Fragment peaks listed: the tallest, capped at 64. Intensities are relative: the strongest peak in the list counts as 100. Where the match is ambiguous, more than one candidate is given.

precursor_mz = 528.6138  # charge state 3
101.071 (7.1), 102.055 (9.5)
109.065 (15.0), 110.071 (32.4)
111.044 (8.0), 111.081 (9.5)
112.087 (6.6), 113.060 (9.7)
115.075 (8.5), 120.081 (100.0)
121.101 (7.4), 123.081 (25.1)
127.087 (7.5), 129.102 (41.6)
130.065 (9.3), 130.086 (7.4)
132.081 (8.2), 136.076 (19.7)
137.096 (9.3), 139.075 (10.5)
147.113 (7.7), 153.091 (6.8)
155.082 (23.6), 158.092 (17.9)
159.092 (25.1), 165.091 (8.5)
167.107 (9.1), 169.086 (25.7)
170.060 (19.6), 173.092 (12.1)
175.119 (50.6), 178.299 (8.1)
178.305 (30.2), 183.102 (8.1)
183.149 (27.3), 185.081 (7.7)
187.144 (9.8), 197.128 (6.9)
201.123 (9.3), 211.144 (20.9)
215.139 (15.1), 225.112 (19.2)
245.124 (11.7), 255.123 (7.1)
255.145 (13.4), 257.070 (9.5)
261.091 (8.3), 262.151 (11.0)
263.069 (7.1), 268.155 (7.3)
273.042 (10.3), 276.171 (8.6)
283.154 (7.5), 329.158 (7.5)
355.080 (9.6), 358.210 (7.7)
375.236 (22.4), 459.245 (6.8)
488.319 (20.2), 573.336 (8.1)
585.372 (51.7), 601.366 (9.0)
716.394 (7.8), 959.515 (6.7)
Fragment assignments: 175.119 y1, 262.151 y2, 488.319 y4, 585.372 y5, 276.171 b2, 375.236 b3, 158.092 y1-NH3, 245.124 y2-NH3, 358.210 b3-NH3, 101.071 imm(Q), 112.087 imm(R-NH3), 120.081 imm(F)
Peptide: FKVDM(ox)SQFPIISR
Confidence: 0.98
Calculated mass: 1582.8177 Da | Error: +1.1 ppm | Intensity explained: 32% | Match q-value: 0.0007 | From protein: maleylacetoacetate isomerase (O3P69_003691, A0AAW0UGG4) | Species: Scylla paramamosain | Measured neutral mass: 1582.820 Da

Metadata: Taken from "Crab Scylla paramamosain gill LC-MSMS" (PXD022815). The sample was taken from Scylla paramamosain. Digestion: trypsin. Acquisition details: instrument Orbitrap Fusion Lumos, fragmentation HCD.